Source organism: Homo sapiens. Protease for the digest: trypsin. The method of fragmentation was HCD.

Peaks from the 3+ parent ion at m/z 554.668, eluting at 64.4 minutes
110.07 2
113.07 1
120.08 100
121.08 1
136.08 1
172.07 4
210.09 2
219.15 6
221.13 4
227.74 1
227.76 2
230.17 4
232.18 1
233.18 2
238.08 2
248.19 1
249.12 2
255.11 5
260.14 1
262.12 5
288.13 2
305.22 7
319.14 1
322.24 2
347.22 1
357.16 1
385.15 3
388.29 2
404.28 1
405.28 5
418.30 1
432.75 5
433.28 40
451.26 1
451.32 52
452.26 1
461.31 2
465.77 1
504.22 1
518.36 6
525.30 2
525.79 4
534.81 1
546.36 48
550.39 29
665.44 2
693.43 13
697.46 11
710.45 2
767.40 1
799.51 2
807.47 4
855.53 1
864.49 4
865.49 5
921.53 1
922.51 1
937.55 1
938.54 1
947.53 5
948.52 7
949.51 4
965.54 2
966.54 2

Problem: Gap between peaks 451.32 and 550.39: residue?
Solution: The separation is 99.07, consistent with valine (V) at residue mass 99.07.

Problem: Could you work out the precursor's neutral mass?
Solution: (m/z − 1.00728) × 3 = 1660.982 Da.

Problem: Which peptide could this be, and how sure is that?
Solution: [TMTpro]-QIFNGTFVK[TMTpro] (almost certain, 99%)

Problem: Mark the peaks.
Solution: 120.08: imm F | 172.07: int(NG) | 221.13: int(TF-CO) | 249.12: int(TF) | 262.12: int(FN) | 305.22: intact tag | 319.14: int(FNG) | 405.28: a1 | 433.28: b1 | 451.32: y1 | 518.36: a2 | 546.36: b2 | 550.39: y2 | 665.44: a3 | 693.43: b3 | 697.46: y3 | 807.47: b4 | 855.53: y5 | 864.49: b5 | 937.55: a6 | 947.53: b6-H2O | 948.52: b6-NH3 | 965.54: b6 | 966.54: b6 M+1

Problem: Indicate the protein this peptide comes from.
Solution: Large ribosomal subunit protein uL30 (RPL7, P18124), residues 116 to 124.